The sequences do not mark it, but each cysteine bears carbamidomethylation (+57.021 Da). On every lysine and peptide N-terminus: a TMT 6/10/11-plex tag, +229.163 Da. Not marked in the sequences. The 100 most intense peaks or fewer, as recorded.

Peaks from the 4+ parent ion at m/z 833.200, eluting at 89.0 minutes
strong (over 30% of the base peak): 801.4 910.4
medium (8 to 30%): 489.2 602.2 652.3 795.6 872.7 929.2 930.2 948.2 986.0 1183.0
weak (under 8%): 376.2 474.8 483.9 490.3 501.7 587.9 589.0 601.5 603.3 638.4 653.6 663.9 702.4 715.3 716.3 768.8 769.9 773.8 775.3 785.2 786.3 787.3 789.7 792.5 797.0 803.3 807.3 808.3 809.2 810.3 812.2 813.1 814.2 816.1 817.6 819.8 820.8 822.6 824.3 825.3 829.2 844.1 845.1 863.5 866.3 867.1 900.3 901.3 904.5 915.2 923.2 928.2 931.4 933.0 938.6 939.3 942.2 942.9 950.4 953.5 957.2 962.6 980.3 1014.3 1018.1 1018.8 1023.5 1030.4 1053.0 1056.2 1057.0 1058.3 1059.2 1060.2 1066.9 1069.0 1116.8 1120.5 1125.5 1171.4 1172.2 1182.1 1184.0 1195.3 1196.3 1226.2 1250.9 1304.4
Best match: NEDIIDPAEDRNFYITIDHNLIIK
Confidence: 0.99
Chemical formula: C144[13C]8H239N35[15N]2O46
Theoretical neutral mass: 3328.7709 Da
Share of listed intensity explained: 54%
Bonds covered: 7 of 23
Fragment annotation:
y1: 376.2
y6++: 483.9
y2: 489.2
y2 13C: 490.3
y3: 602.2
y4: 715.3
y4 13C: 716.3
y18+++: 801.4
b20+++: 872.7
b21+++: 910.4
b6: 929.2
b6 13C: 930.2
y14-H2O++: 986.0
b15++: 1018.1
b18++: 1183.0

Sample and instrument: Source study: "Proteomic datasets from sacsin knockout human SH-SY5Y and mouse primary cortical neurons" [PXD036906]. The material is from Mus musculus. The peptides result from digestion with trypsin. Fragmentation was done with CID. MS2 resolution: low (0.5 m/z tolerance).